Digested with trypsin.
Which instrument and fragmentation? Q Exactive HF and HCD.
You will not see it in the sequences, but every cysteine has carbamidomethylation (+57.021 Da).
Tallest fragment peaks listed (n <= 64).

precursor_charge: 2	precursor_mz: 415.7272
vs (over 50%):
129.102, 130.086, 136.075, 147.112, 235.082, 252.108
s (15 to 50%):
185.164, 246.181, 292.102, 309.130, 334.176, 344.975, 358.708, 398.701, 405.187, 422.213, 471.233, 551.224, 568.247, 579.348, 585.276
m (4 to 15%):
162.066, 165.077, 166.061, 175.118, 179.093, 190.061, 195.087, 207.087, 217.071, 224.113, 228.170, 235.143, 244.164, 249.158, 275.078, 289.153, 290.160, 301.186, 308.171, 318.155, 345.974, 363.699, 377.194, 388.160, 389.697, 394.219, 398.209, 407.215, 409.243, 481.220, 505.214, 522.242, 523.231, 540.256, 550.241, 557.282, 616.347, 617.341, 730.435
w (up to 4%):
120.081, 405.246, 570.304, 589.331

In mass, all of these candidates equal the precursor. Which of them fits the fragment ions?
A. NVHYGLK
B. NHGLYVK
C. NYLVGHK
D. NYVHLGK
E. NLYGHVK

B fits best.

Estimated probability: 99%
What each peak is: 130.086 is y1-NH3+; 147.112 is y1+; 129.102 is y1-H2O+; 136.075 is immonium Y; 252.108 is b2+; 235.082 is b2-NH3+; 422.213 is b4+; 309.130 is b3+; 579.348 is y5+; 334.176 is GLY internal; 246.181 is y2+; 585.276 is b5+; 405.187 is b4-NH3+; 292.102 is b3-NH3+; 358.708 is y6++; 568.247 is b5-NH3+; 471.233 is HGLY internal; 195.087 is HG internal; 308.171 is HGL internal; 394.219 is a4+; 409.243 is y3+; 557.282 is a5+; 224.113 is a2+; 407.215 is precursor-NH3++; 228.170 is y2-H2O+